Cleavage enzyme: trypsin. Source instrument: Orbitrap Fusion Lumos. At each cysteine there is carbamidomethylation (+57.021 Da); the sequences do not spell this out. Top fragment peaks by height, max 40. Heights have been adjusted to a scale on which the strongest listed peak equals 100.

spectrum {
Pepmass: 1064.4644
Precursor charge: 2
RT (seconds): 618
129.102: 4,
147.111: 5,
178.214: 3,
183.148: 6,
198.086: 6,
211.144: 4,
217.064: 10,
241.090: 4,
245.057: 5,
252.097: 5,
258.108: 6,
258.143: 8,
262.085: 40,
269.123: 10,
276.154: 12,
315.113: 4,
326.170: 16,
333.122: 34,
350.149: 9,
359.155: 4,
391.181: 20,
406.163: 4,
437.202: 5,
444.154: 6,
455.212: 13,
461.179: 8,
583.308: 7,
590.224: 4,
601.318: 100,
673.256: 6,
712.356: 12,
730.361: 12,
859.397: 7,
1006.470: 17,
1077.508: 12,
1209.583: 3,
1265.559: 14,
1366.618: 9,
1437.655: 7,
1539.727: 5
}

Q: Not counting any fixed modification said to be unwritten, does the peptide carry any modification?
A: Affirmative: oxidation on M1.

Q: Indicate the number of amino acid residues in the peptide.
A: The peptide is 19 residues long.

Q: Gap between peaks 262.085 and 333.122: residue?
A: Gap 71.037: alanine (A), residue mass 71.037.

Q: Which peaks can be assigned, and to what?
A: {"147.111": "y1", "276.154": "y2", "391.181": "y3", "601.318": "y5", "730.361": "y6", "859.397": "y7", "1006.470": "y8", "1077.508": "y9", "1265.559": "y11", "1366.618": "y12", "1437.655": "y13", "262.085": "b2", "333.122": "b3", "461.179": "b4", "590.224": "b5", "129.102": "y1-H2O", "258.143": "y2-H2O", "583.308": "y5-H2O", "712.356": "y6-H2O", "198.086": "b2-CH4SO", "245.057": "b2-NH3", "269.123": "b3-CH4SO", "315.113": "b3-H2O", "444.154": "b4-NH3", "673.256": "b6-H2O", "183.148": "PI-CO internal", "211.144": "PI internal", "258.108": "QE internal", "326.170": "PID internal", "359.155": "QET internal", "455.212": "EPID internal"}

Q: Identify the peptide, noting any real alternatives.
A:
1) M(ox)NAQETATGMAFEEPIDEK (firm, 99%)

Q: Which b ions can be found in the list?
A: b2, b3, b4 and b5.